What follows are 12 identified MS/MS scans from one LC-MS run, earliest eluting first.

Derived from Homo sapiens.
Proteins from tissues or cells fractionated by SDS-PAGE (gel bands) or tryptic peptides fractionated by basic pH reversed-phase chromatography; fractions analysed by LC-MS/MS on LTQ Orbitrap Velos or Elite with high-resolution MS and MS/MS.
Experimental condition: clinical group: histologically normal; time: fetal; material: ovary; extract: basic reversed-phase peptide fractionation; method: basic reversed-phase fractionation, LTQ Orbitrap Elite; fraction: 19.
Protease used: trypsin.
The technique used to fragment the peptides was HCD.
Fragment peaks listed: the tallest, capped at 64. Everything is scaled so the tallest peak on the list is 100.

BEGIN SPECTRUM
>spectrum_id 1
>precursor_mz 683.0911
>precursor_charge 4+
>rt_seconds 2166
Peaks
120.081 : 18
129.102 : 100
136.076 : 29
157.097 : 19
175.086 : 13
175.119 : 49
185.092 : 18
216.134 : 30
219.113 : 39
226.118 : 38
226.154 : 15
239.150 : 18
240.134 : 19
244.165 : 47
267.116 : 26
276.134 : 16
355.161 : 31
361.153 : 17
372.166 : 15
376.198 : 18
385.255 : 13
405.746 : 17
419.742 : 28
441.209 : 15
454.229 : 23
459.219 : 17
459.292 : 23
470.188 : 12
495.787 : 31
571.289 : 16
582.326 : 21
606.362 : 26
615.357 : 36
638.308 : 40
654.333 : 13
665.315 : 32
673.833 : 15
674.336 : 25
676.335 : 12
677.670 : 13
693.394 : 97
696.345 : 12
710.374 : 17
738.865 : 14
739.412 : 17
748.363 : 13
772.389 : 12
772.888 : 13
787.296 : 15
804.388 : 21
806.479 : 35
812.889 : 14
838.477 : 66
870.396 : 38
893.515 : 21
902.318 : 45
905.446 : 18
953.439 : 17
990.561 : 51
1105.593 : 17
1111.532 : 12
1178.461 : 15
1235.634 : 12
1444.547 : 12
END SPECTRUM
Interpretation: KQKPQEVPQEN(+0.98)GMEDPSISFSKPK, 90%; or KQKPQEVPQ(+0.98)ENGMEDPSISFSKPK, 10%
These differ only in where the modification sits.
Elemental formula: C118H189N31O41S
Bonds covered: 13 of 23
Residues the ladder does not order: K1-K3, P4-E6, P8-N11, G12-M13, S21-K22, P23-K24
Peaks accounted for for the first candidate:
* 120.081 = b2-H2O²⁺
* 129.102 = y1-H2O
* 157.097 = int. PS-CO
* 185.092 = int. PS
* 216.134 = int. SK
* 226.118 = int. PQ
* 226.154 = y2-H2O
* 239.150 = b2-H2O
* 240.134 = b2-NH3
* 244.165 = y2
* 355.161 = int. PQE
* 385.255 = b3
* 419.742 = b7²⁺
* 454.229 = int. PQEV
* 459.292 = y4
* 470.188 = int. PQEN(+0.98)
* 495.787 = y9²⁺
* 606.362 = y5
* 654.333 = b11²⁺
* 673.833 = b12-H2O²⁺
* 674.336 = b12-NH3²⁺
* 693.394 = y6
* 739.412 = b6
* 748.363 = b13²⁺
* 806.479 = y7
* 812.889 = b14²⁺
* 838.477 = b7
* 870.396 = b15²⁺
* 893.515 = y8
* 953.439 = b17-H2O²⁺
* 990.561 = y9
* 1105.593 = y10

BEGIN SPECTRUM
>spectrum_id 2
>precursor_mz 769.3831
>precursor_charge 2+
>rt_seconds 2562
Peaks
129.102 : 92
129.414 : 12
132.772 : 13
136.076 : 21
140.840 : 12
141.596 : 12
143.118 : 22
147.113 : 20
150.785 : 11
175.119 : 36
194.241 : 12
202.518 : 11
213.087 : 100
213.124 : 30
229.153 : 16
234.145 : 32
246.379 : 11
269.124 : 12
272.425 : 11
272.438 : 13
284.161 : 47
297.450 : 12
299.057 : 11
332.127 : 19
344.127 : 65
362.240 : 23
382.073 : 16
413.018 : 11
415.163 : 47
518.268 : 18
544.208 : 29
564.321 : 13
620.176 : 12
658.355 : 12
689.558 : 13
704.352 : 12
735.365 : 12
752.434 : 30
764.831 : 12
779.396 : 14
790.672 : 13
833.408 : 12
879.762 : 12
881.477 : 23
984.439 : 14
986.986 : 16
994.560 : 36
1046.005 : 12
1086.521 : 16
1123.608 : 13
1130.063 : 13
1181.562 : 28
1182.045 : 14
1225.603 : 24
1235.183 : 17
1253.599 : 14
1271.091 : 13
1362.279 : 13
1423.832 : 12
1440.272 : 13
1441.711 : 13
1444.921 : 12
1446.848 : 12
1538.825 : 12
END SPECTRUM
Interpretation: PDMAEIEKFDKSK, 99%
Elemental formula: C67H108N16O23S
Bonds covered: 9 of 12
Residues the ladder does not order: P1-D2, K8-D10
Peaks accounted for:
* 129.102 = y1-H2O
* 147.113 = y1
* 213.087 = b2
* 234.145 = y2
* 332.127 = int. MAE
* 344.127 = b3
* 362.240 = y3
* 415.163 = b4
* 544.208 = b5
* 752.434 = y6
* 881.477 = y7
* 994.560 = y8
* 1123.608 = y9

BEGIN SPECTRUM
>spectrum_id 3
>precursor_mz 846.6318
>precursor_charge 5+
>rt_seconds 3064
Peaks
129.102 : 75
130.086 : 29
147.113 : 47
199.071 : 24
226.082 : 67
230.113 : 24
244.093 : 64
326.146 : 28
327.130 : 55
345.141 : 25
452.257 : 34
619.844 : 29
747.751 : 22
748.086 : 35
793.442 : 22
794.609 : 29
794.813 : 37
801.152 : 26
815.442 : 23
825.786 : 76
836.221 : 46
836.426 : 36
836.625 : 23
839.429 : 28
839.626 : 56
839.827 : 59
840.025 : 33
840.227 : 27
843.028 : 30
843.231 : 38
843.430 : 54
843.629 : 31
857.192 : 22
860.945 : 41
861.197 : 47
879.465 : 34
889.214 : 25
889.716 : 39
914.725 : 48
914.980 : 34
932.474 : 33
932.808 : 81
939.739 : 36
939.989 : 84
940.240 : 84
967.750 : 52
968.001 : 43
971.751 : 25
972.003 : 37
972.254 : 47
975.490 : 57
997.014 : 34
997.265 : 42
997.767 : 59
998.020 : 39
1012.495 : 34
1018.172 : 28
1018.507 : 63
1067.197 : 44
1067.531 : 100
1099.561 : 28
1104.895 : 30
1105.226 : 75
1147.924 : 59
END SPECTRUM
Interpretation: ENTQTTIKLFQEC(+57.02)C(+57.02)PHSTDRVVLIGGKPDRVVEC(+57.02)IK with an M+1 precursor, 85%; or another sequence or form, 15%
Elemental formula: C180H299N53O58S3
Bonds covered: 12 of 35
Residues the ladder does not order: E1-N2, Q4-K8, S17-D29, R30-I35
Peaks accounted for:
* 129.102 = y1-H2O
* 130.086 = y1-NH3
* 147.113 = y1
* 226.082 = b2-H2O
* 244.093 = b2
* 326.146 = int. HST
* 327.130 = b3-H2O
* 345.141 = b3
* 452.257 = y7²⁺
* 747.751 = y20³⁺
* 748.086 = y20³⁺+i
* 793.442 = y21³⁺
* 825.786 = y22³⁺
* 843.028 = parent-NH3⁵⁺
* 843.231 = parent-NH3⁵⁺+i
* 843.430 = parent-NH3⁵⁺+2i
* 843.629 = parent-NH3⁵⁺+3i
* 932.474 = y24³⁺
* 932.808 = y24³⁺+i
* 975.490 = y25³⁺
* 1018.172 = y26³⁺
* 1018.507 = y26³⁺+i
* 1067.197 = y27³⁺
* 1067.531 = y27³⁺+i
* 1104.895 = y28³⁺
* 1105.226 = y28³⁺+i

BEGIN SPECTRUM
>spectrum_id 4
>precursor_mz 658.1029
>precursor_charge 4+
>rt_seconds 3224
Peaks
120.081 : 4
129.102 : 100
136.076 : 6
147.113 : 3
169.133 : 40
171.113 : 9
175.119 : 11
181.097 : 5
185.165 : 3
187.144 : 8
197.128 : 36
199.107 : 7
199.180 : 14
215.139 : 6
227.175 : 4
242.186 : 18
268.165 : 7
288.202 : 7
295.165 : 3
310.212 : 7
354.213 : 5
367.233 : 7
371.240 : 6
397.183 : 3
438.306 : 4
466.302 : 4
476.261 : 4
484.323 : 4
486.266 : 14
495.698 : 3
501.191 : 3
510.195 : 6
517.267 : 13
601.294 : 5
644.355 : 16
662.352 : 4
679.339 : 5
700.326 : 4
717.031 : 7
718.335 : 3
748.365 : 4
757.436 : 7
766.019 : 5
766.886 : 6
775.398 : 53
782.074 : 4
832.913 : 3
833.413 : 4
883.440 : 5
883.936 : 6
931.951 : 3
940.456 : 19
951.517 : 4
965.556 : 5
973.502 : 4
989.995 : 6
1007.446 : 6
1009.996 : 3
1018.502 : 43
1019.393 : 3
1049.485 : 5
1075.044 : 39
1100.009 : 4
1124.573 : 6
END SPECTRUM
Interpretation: (+43.01)-LKPVIGVNTDPERSEGHLC(+57.02)LPVR, 98%
Elemental formula: C113H189N35O35S
Bonds covered: 15 of 22
Residues the ladder does not order: L1-P3, P11-E12, R13-E15, G16-H17, P21-V22
Peaks accounted for:
* 129.102 = a1
* 169.133 = int. PV-CO
* 171.113 = int. IG
* 175.119 = y1
* 197.128 = int. PV
* 268.165 = b2-NH3
* 310.212 = int. PVI
* 354.213 = y3-NH3
* 367.233 = b7-NH3²⁺
* 371.240 = y3
* 438.306 = int. KPVI
* 466.302 = int. PVIGV
* 476.261 = y8²⁺
* 484.323 = y4
* 517.267 = y13³⁺
* 644.355 = y5
* 662.352 = y11²⁺
* 679.339 = y18³⁺
* 717.031 = y19³⁺
* 757.436 = y6
* 766.886 = y13-NH3²⁺
* 775.398 = y13²⁺
* 832.913 = y14²⁺
* 833.413 = y14²⁺+i
* 883.440 = y15²⁺
* 883.936 = y15²⁺+i
* 931.951 = y16-NH3²⁺
* 940.456 = y16²⁺
* 951.517 = y8
* 989.995 = y17²⁺
* 1009.996 = y18-NH3²⁺
* 1018.502 = y18²⁺
* 1075.044 = y19²⁺
* 1124.573 = y20²⁺

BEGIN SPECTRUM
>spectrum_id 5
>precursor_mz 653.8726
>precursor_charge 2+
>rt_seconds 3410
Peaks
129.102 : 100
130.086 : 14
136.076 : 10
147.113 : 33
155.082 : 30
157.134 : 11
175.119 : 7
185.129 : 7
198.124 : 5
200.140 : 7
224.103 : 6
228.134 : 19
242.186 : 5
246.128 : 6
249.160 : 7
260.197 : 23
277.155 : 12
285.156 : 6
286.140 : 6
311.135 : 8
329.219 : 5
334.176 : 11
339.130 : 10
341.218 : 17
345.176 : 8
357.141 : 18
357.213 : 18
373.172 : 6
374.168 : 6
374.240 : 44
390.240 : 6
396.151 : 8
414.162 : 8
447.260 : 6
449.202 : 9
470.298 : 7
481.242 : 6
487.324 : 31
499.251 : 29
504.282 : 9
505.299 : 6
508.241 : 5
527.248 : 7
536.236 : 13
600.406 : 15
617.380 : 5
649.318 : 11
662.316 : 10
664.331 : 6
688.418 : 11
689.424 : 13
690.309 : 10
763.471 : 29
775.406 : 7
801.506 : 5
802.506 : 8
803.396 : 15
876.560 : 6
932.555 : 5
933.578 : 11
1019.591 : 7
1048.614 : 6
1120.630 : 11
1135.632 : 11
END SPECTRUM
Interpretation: (+43.01)-KSDGIYIINLK, 99%
Elemental formula: C59H99N15O18
Bonds covered: 9 of 10
Residues the ladder does not order: S2-D3
Peaks accounted for:
* 129.102 = y1-H2O
* 130.086 = y1-NH3
* 136.076 = Y immonium
* 147.113 = y1
* 242.186 = y2-H2O
* 260.197 = y2
* 286.140 = int. DGI
* 334.176 = int. GIY
* 341.218 = int. IIN
* 357.141 = b3-NH3
* 357.213 = y3-NH3
* 373.172 = int. SDGI
* 374.168 = b3
* 374.240 = y3
* 390.240 = int. IYI
* 414.162 = b4-NH3
* 447.260 = int. GIYI
* 449.202 = int. DGIY
* 470.298 = y4-NH3
* 487.324 = y4
* 504.282 = int. YIIN
* 527.248 = b5-NH3
* 600.406 = y5
* 690.309 = b6-NH3
* 763.471 = y6
* 803.396 = b7-NH3
* 876.560 = y7
* 933.578 = y8
* 1135.632 = y10

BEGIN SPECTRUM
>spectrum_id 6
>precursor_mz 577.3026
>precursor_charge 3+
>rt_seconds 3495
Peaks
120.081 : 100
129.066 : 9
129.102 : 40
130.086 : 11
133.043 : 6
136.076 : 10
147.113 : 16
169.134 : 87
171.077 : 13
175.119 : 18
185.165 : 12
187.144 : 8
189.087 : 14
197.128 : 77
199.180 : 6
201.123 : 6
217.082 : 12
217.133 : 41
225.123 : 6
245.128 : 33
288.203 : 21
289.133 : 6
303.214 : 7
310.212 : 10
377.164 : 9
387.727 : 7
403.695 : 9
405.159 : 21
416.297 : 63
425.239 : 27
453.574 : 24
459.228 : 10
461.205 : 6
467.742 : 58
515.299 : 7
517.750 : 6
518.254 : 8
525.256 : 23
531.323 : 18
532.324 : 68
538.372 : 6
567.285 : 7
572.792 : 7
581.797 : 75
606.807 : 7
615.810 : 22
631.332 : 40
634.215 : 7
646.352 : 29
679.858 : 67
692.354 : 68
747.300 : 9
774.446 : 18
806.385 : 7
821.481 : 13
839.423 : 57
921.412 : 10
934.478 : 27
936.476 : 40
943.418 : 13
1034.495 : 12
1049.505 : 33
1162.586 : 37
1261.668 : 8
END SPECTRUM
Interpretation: (-17.03)-QIFPVLDC(+57.02)KDDLRK, 99%
Elemental formula: C77H124N20O23S
Bonds covered: 12 of 13
Residues the ladder does not order: Q1-I2
Peaks accounted for:
* 120.081 = F immonium
* 129.102 = y1-H2O
* 130.086 = y1-NH3
* 133.043 = C(cam) immonium
* 147.113 = y1
* 197.128 = a2
* 217.133 = int. FP-CO
* 225.123 = b2
* 245.128 = int. FP
* 289.133 = int. C(+57.02)K
* 303.214 = y2
* 310.212 = int. PVL
* 387.727 = y6²⁺
* 416.297 = y3
* 425.239 = int. PVLD
* 453.574 = y11³⁺
* 459.228 = y7-NH3²⁺
* 467.742 = y7²⁺
* 525.256 = y8²⁺
* 531.323 = y4
* 572.792 = y9-H2O²⁺
* 581.797 = y9²⁺
* 631.332 = y10²⁺
* 646.352 = y5
* 679.858 = y11²⁺
* 774.446 = y6
* 934.478 = y7
* 1049.505 = y8
* 1162.586 = y9

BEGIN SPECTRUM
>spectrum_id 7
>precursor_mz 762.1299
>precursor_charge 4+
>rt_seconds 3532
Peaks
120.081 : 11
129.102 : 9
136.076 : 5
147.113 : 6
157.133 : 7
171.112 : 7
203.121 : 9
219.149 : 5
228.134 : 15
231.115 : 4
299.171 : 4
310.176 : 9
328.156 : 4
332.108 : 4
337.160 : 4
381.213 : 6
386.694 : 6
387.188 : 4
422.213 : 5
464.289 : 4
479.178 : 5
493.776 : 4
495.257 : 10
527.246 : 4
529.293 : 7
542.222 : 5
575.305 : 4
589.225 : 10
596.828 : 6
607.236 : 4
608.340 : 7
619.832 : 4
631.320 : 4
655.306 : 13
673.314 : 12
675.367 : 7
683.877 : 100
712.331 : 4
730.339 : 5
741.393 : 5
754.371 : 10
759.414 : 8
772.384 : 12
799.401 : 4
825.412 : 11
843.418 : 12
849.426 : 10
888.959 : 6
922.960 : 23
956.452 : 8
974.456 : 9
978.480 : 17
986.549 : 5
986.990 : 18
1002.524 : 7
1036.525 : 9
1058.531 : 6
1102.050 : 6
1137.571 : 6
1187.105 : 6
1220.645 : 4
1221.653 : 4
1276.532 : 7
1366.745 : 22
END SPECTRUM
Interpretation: IGTDGTQVAMVQFTDDPRTEFKLNAYK, 99%
Elemental formula: C134H209N35O44S
Bonds covered: 16 of 26
Residues the ladder does not order: I1-G2, T3-D4, G5-Q7, T14-D15, P17-K22
Peaks accounted for:
* 120.081 = F immonium
* 129.102 = y1-H2O
* 136.076 = Y immonium
* 147.113 = y1
* 171.112 = b2
* 203.121 = int. MV-CO
* 228.134 = int. QV
* 231.115 = int. MV
* 299.171 = int. QVA
* 310.176 = y2
* 332.108 = int. TDD
* 381.213 = y3
* 387.188 = b4
* 479.178 = int. FTDD
* 495.257 = y4
* 527.246 = b6-H2O
* 608.340 = y5
* 631.320 = int. PRTEF
* 655.306 = b7-H2O
* 673.314 = b7
* 675.367 = y11-NH3²⁺
* 683.877 = y11²⁺
* 741.393 = y12²⁺
* 754.371 = b8-H2O
* 759.414 = int. PRTEFK
* 772.384 = b8
* 825.412 = b9-H2O
* 843.418 = b9
* 849.426 = y14²⁺
* 922.960 = y15²⁺
* 956.452 = b10-H2O
* 974.456 = b10
* 978.480 = y16-NH3²⁺
* 986.990 = y16²⁺
* 1036.525 = y17²⁺
* 1102.050 = y18²⁺
* 1137.571 = y19²⁺
* 1187.105 = y20²⁺
* 1366.745 = y11

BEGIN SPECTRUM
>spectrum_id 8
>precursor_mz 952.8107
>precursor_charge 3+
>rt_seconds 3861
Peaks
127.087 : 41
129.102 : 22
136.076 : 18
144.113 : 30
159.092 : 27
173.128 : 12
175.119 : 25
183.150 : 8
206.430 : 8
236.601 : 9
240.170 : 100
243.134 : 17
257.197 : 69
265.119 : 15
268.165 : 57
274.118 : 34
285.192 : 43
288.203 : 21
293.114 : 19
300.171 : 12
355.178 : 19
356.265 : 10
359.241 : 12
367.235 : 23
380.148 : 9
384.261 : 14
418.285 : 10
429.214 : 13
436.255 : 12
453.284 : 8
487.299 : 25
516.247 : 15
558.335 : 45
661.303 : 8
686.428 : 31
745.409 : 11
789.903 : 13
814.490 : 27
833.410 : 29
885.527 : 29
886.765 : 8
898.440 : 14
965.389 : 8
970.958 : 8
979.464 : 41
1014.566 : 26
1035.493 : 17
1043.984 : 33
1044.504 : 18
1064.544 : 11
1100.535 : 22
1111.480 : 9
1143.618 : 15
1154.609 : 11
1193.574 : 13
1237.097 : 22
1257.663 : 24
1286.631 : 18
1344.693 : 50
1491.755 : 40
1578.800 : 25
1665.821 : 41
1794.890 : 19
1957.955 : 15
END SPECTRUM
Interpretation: (+43.01)-KIVSWLEYESSFSNEEAQKAQALR, 99%
Elemental formula: C126H194N34O42
Bonds covered: 22 of 23
Residues the ladder does not order: K1-I2
Peaks accounted for:
* 136.076 = Y immonium
* 144.113 = a1
* 159.092 = W immonium
* 175.119 = y1
* 243.134 = int. LE
* 257.197 = a2
* 265.119 = int. EY-CO
* 268.165 = b2-NH3
* 274.118 = int. SW
* 285.192 = b2
* 288.203 = y2
* 293.114 = int. EY
* 300.171 = int. WL
* 356.265 = a3
* 359.241 = y3
* 367.235 = b3-NH3
* 380.148 = int. YES
* 384.261 = b3
* 429.214 = int. WLE
* 453.284 = b4-H2O
* 487.299 = y4
* 516.247 = int. SWLE
* 558.335 = y5
* 686.428 = y6
* 789.903 = y14²⁺
* 814.490 = y7
* 833.410 = y15²⁺
* 885.527 = y8
* 970.958 = y17-NH3²⁺
* 979.464 = y17²⁺
* 1014.566 = y9
* 1035.493 = y18-NH3²⁺
* 1043.984 = y18²⁺
* 1100.535 = y19²⁺
* 1143.618 = y10
* 1193.574 = y20²⁺
* 1237.097 = y21²⁺
* 1257.663 = y11
* 1286.631 = y22²⁺
* 1344.693 = y12
* 1491.755 = y13
* 1578.800 = y14
* 1665.821 = y15
* 1794.890 = y16
* 1957.955 = y17

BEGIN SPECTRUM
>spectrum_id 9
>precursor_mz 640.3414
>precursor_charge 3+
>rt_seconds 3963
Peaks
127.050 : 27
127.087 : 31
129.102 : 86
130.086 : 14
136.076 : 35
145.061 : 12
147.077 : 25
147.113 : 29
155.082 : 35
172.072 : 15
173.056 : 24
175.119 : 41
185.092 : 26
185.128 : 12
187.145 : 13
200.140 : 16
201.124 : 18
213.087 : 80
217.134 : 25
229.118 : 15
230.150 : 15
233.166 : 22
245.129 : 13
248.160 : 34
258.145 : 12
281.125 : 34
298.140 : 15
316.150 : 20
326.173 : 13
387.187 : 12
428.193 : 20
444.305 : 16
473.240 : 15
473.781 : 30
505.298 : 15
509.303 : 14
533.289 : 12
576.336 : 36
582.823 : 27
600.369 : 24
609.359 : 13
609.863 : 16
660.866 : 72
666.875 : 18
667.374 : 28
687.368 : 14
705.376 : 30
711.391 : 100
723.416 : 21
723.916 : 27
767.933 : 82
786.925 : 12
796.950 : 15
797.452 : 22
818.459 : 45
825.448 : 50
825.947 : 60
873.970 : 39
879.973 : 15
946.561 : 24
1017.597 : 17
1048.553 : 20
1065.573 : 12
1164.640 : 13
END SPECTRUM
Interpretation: GDGPFLDSLAKLEAGTVTK, 99%
Elemental formula: C85H139N21O29
Bonds covered: 13 of 18
Residues the ladder does not order: G1-D2, G3-P4, S8-L9, G15-V17
Peaks accounted for:
* 129.102 = y1-H2O
* 130.086 = y1-NH3
* 145.061 = a2
* 147.113 = y1
* 173.056 = b2
* 230.150 = y2-H2O
* 248.160 = y2
* 258.145 = int. GTV
* 298.140 = int. LDS-H2O
* 316.150 = int. LDS
* 387.187 = int. DSLA
* 473.240 = int. PFLD
* 473.781 = y9²⁺
* 505.298 = y5
* 509.303 = y10²⁺
* 576.336 = y6
* 609.359 = y12²⁺
* 609.863 = y12²⁺+i
* 666.875 = y13²⁺
* 667.374 = y13²⁺+i
* 687.368 = y7-H2O
* 705.376 = y7
* 723.416 = y14²⁺
* 723.916 = y14²⁺+i
* 796.950 = y15²⁺
* 797.452 = y15²⁺+i
* 818.459 = y8
* 946.561 = y9
* 1017.597 = y10

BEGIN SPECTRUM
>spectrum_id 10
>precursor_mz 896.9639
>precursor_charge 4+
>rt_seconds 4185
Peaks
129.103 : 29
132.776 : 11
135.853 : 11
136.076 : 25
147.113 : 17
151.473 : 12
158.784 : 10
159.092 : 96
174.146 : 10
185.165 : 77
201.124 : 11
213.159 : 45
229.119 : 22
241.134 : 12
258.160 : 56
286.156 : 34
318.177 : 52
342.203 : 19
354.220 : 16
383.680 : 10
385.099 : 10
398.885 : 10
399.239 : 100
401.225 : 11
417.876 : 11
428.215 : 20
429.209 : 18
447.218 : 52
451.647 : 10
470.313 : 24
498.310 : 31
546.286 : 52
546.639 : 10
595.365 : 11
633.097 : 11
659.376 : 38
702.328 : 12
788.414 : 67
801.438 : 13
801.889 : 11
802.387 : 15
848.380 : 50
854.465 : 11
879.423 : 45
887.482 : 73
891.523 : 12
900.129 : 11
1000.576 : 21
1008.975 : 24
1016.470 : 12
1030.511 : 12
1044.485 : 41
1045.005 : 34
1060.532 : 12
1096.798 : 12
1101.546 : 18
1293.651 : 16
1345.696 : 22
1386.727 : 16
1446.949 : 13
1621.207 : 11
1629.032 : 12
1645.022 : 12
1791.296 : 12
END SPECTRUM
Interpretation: LVWVPSDKSGFEPASLKEEVGEEAIVELVENGK, 90%
Elemental formula: C161H254N38O54
Bonds covered: 14 of 32
Residues the ladder does not order: L1-V2, S6-E12, P13-V20, G21-A24, N31-G32
Peaks accounted for:
* 129.103 = y1-H2O
* 147.113 = y1
* 159.092 = W immonium
* 185.165 = a2
* 201.124 = int. SL
* 213.159 = b2
* 229.119 = int. EV
* 258.160 = int. VW-CO
* 286.156 = int. VW
* 318.177 = y3
* 342.203 = int. IVE
* 399.239 = b3
* 428.215 = int. PSDK
* 429.209 = y4-H2O
* 447.218 = y4
* 470.313 = a4
* 498.310 = b4
* 546.286 = y5
* 595.365 = b5
* 659.376 = y6
* 788.414 = y7
* 887.482 = y8
* 900.129 = b25³⁺
* 1000.576 = y9
* 1345.696 = b12
* 1386.727 = y13

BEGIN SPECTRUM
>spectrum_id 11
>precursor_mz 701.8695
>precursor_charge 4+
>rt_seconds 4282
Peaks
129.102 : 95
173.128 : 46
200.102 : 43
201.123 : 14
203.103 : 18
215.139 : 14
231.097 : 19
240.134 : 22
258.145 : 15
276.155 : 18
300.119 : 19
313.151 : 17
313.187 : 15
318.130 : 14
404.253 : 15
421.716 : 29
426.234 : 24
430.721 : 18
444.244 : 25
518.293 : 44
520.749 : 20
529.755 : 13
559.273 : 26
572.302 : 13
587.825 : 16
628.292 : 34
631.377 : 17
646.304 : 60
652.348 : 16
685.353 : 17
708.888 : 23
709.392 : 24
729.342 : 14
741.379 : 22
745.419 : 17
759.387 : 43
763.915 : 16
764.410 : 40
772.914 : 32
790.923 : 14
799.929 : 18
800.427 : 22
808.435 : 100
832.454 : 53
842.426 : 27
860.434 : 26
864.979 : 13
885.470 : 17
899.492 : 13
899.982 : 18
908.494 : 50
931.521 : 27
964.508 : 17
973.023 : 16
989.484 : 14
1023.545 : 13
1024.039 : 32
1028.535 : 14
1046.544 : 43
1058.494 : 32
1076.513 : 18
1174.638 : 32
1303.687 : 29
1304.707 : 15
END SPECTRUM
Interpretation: DSKIDSLTESIAQLEKDVSNLNKEK, 99%
Elemental formula: C118H202N32O46
Bonds covered: 20 of 24
Residues the ladder does not order: D1-I4, E24-K25
Peaks accounted for:
* 129.102 = y1-H2O
* 173.128 = int. SL-CO
* 200.102 = int. AQ
* 201.123 = int. SL
* 203.103 = int. TE-CO
* 215.139 = int. LT
* 231.097 = int. TE
* 258.145 = y2-H2O
* 276.155 = y2
* 300.119 = int. TES-H2O
* 313.151 = b3-H2O
* 313.187 = int. IAQ
* 318.130 = int. TES
* 404.253 = y3
* 421.716 = b8-H2O²⁺
* 426.234 = b4-H2O
* 430.721 = b8²⁺
* 444.244 = b4
* 518.293 = y4
* 529.755 = b10-H2O²⁺
* 559.273 = b5
* 587.825 = y10²⁺
* 628.292 = b6-H2O
* 631.377 = y5
* 646.304 = b6
* 652.348 = y11²⁺
* 708.888 = y12²⁺
* 709.392 = y12²⁺+i
* 741.379 = b7-H2O
* 745.419 = y6
* 759.387 = b7
* 763.915 = y13-H2O²⁺
* 764.410 = y13-NH3²⁺
* 772.914 = y13²⁺
* 799.929 = y14-NH3²⁺
* 800.427 = y14-NH3²⁺+i
* 808.435 = y14²⁺
* 832.454 = y7
* 842.426 = b8-H2O
* 860.434 = b8
* 864.979 = y15²⁺
* 899.492 = y16-H2O²⁺
* 899.982 = y16-NH3²⁺
* 908.494 = y16²⁺
* 931.521 = y8
* 964.508 = y17-NH3²⁺
* 973.023 = y17²⁺
* 989.484 = b9
* 1023.545 = y18²⁺
* 1024.039 = y18²⁺+i
* 1028.535 = y9-H2O
* 1046.544 = y9
* 1058.494 = b10-H2O
* 1076.513 = b10
* 1174.638 = y10
* 1303.687 = y11

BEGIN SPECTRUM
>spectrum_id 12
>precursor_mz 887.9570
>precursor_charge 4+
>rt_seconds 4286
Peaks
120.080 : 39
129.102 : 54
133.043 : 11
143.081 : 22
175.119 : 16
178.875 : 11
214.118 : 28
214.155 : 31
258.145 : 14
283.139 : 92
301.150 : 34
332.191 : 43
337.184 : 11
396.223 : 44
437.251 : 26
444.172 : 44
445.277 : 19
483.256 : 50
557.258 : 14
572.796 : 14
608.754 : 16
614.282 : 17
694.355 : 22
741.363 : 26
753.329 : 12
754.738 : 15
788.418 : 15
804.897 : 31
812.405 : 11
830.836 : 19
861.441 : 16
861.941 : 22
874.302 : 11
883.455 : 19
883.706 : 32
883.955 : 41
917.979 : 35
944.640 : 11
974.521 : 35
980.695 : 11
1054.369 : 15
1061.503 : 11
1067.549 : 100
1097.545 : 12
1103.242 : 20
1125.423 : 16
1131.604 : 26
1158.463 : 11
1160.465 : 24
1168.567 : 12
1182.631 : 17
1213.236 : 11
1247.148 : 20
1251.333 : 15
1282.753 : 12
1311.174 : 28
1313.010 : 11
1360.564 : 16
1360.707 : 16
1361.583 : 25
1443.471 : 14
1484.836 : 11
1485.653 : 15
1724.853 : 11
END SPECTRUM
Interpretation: QIC(+57.02)DKLAVEETKGELLLQLC(+57.02)RLEDAADVYR, 90%
Elemental formula: C152H254N42O51S2
Bonds covered: 13 of 29
Residues the ladder does not order: Q1-I2, C3-A7, G13-E14, Q18-D24, A25-D27, V28-Y29
Peaks accounted for:
* 133.043 = C(cam) immonium
* 175.119 = y1
* 214.155 = a2
* 437.251 = y3
* 694.355 = y6
* 741.363 = b6-NH3
* 754.738 = y19³⁺
* 788.418 = y20³⁺
* 804.897 = y13²⁺
* 812.405 = b7-NH3
* 861.441 = y14²⁺
* 861.941 = y14²⁺+i
* 883.455 = parent-H2O⁴⁺
* 883.706 = parent-NH3⁴⁺
* 883.955 = parent-NH3⁴⁺+i
* 917.979 = y15²⁺
* 974.521 = y16²⁺
* 1067.549 = y18²⁺
* 1103.242 = y28³⁺
* 1131.604 = y19²⁺
* 1168.567 = b10-H2O
* 1311.174 = y22²⁺
* 1360.707 = y23²⁺